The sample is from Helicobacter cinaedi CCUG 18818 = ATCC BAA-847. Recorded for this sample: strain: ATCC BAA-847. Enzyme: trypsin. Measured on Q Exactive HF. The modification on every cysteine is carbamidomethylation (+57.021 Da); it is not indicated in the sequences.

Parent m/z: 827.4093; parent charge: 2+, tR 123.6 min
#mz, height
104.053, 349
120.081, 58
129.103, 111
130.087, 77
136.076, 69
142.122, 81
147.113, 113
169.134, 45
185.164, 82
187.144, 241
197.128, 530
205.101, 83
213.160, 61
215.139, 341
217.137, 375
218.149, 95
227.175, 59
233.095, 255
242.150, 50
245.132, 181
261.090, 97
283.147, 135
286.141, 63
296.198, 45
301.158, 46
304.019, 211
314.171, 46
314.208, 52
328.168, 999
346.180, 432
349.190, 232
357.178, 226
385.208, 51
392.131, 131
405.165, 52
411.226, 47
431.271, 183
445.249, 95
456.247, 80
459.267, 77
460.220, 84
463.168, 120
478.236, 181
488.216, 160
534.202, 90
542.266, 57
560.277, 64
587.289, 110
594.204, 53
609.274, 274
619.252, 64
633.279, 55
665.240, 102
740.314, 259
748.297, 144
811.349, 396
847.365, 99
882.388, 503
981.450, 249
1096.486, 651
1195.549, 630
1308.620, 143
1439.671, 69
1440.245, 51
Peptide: ITMIVDVAAMMEMAK
Confidence: almost certain, 99%
Calculated monoisotopic mass: 1652.8010 Da
Mass error: +1.9 ppm
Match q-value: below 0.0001
From protein: histidine kinase (cheA, A0AAI8QHY6)
Neutral mass: 1652.804 Da
Residues whose order the peaks leave open: I1-T2
Annotation: 104.053 (M immonium) | 129.103 (y1-H2O) | 130.087 (y1-NH3) | 147.113 (y1) | 185.164 (internal-IV-CO) | 187.144 (a2) | 197.128 (b2-H2O) | 205.101 (internal-TM-CO) | 213.160 (internal-IV) | 215.139 (b2) | 217.137 (internal-MI-CO) | 218.149 (y2) | 233.095 (internal-TM) | 242.150 (internal-VAA) | 245.132 (internal-MI) | 261.090 (internal-ME) | 286.141 (internal-DVA) | 314.171 (internal-VDV) | 328.168 (b3-H2O) | 346.180 (b3) | 349.190 (y3) | 357.178 (internal-DVAA) | 385.208 (internal-VDVA) | 392.131 (internal-MME) | 405.165 (internal-AAMM) | 431.271 (a4) | 445.249 (internal-TMIV) | 459.267 (b4) | 460.220 (y4-H2O) | 463.168 (internal-AMME) | 478.236 (y4) | 609.274 (y5) | 740.314 (y6) | 811.349 (y7) | 882.388 (y8) | 981.450 (y9) | 1096.486 (y10) | 1195.549 (y11) | 1308.620 (y12) | 1439.671 (y13)